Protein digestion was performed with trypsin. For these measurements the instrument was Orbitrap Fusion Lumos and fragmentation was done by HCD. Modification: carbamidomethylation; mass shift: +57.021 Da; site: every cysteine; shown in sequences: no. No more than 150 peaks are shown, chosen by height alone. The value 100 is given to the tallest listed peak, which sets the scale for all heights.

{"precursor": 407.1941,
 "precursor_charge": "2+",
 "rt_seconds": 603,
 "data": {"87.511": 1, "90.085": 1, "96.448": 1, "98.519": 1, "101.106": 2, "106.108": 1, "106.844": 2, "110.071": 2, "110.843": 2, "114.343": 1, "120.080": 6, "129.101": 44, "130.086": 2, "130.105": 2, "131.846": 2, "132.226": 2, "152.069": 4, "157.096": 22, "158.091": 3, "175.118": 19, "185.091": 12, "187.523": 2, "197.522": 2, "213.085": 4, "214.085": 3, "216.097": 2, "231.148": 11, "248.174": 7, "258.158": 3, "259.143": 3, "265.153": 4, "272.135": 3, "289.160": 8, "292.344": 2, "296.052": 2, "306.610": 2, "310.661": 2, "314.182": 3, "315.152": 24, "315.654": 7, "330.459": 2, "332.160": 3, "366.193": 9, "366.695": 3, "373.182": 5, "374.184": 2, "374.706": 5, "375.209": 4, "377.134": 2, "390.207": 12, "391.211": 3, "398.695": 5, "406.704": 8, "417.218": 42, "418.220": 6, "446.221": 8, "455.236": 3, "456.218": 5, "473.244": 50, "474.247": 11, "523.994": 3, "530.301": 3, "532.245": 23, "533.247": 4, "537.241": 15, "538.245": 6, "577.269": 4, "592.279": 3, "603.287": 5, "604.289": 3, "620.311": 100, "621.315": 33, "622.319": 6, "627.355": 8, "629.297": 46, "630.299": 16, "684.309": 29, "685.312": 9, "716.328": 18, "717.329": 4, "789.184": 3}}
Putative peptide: PSPDGQGR 98%
Modified residues: none; Chemical formula: C32H52N12O13; Error: -5.0 ppm; Explained intensity: 32%; Precursor neutral mass: 812.374 Da; Termini: one end was not made by the enzyme; Residues whose order the peaks leave open: G5-G7
Fragment annotation: y1 +R (175.118), y4 +GQG (417.218), y5 +D (532.245), y6 +P (629.297), y6(2+) (315.152), y7 +S (716.328), b2 +PS (185.091), y1-NH3 (158.091), a2 (157.096), y6(2+) iso1 (315.654), y4 iso1 (418.220), y5 iso1 (533.247), y6 iso1 (630.299), y7 iso1 (717.329)